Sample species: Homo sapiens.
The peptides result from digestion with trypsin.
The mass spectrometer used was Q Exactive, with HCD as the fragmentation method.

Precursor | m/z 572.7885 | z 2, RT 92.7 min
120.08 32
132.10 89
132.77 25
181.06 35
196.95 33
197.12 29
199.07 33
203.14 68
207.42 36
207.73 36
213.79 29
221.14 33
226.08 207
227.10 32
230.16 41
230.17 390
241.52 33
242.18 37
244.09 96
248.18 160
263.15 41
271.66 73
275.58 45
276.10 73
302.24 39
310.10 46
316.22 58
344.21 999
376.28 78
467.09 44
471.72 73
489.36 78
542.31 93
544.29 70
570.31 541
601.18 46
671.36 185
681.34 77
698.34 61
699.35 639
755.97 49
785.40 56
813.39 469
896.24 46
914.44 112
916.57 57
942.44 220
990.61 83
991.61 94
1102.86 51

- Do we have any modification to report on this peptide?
  Yes, it bears a TMT 6/10/11-plex tag on the N-terminus.

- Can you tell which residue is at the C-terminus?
  Leucine or isoleucine (L/I).

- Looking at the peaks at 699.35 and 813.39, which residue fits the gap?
  The spacing comes out at 114.04. That corresponds to asparagine (N), residue mass 114.04.

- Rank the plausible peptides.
    [TMT6plex]-NPEENEAI | 99%

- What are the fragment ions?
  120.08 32 unknown
132.10 89 y1
132.77 25 unknown
181.06 35 unknown
196.95 33 unknown
197.12 29 unknown
199.07 33 unknown
203.14 68 y2
207.42 36 unknown
207.73 36 unknown
213.79 29 unknown
221.14 33 unknown
226.08 207 int EN-H2O
227.10 32 int PE
230.16 41 unknown
230.17 390 intact tag
241.52 33 unknown
242.18 37 unknown
244.09 96 int EN
248.18 160 unknown
263.15 41 unknown
271.66 73 unknown
275.58 45 unknown
276.10 73 unknown
302.24 39 unknown
310.10 46 unknown
316.22 58 a1
344.21 999 b1
376.28 78 unknown
467.09 44 unknown
471.72 73 unknown
489.36 78 unknown
542.31 93 a3
544.29 70 unknown
570.31 541 b3
601.18 46 unknown
671.36 185 a4
681.34 77 b4-H2O
698.34 61 unknown
699.35 639 b4
755.97 49 unknown
785.40 56 a5
813.39 469 b5
896.24 46 unknown
914.44 112 a6
916.57 57 unknown
942.44 220 b6
990.61 83 unknown
991.61 94 unknown
1102.86 51 unknown

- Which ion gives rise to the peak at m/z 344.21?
  m/z: 344.21 | Ion: b1 | Description: the first residue (N), charge 1+

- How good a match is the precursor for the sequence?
  theoretical_mz=572.7878; error=+1.2 ppm.

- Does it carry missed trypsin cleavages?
  None were missed.

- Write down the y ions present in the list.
  y1 and y2.